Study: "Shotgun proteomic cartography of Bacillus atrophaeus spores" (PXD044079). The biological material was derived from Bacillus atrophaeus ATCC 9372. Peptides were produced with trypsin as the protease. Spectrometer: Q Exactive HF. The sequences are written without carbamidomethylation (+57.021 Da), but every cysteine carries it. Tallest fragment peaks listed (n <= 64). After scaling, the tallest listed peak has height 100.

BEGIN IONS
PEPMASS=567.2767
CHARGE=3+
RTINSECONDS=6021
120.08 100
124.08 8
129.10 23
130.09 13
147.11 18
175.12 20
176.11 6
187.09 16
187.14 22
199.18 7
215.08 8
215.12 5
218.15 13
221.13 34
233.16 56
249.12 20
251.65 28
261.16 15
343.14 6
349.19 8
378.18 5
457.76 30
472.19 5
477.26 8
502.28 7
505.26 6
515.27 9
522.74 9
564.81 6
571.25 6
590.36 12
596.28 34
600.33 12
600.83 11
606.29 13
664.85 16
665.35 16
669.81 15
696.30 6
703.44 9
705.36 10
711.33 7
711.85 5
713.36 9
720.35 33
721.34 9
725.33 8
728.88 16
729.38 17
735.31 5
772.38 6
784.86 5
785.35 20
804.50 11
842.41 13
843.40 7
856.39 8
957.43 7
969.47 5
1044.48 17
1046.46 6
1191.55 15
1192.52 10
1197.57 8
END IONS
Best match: LFTFFSDHVEQMAK
Reliability: confident
Modifications: none
Formula: C79H114N18O22S
Calculated mass: 1698.8076 Da
Precursor error: +0.4 ppm
Explained intensity: 50%
Bonds covered: 10 of 13
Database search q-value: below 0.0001
Organism: Bacillus atrophaeus
Ions assigned:
imm. F 120.08
y1-H2O 129.10
y1-NH3 130.09
y1 147.11
y2 218.15
internal FT-CO 221.13
a2 233.16
internal FT 249.12
b2 261.16
y3 349.19
y9^2 522.74
y10^2 596.28
y5 606.29
y11^2 669.81
y6 705.36
y12-H2O^2 711.33
y13-H2O^2 784.86
y13-NH3^2 785.35
y7 842.41
y9 1044.48
y10 1191.55